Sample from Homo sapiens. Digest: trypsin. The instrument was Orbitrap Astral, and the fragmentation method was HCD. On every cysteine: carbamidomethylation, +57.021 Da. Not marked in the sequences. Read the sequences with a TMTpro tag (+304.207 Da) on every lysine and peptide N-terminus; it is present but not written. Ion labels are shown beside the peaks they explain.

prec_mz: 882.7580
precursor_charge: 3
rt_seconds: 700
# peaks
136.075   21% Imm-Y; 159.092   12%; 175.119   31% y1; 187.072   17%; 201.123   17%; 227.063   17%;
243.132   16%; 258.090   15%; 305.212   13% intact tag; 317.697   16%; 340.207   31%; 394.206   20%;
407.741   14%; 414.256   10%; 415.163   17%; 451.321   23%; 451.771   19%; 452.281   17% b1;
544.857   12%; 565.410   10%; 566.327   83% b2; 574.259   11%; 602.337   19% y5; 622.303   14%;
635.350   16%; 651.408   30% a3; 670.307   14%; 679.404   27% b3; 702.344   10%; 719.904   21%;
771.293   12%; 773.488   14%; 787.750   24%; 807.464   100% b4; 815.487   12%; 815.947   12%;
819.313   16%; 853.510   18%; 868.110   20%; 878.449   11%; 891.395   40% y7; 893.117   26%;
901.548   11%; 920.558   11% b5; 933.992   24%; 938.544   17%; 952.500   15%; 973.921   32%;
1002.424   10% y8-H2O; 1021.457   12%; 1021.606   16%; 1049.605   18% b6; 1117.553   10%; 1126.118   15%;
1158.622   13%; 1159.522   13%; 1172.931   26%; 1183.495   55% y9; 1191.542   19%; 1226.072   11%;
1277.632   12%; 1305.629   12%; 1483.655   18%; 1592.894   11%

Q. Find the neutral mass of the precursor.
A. The m/z less the proton mass (1.00728), all multiplied by 3, is 2645.252 Da.

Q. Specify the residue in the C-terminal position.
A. R, arginine.

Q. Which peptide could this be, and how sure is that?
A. FNIQLEDEGIYECEAENIR
Chance of being right: 99%

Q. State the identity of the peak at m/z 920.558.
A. The ion b5 gives the peak at m/z 920.558; it corresponds to the first 5 residues (FNIQL), charge 1+.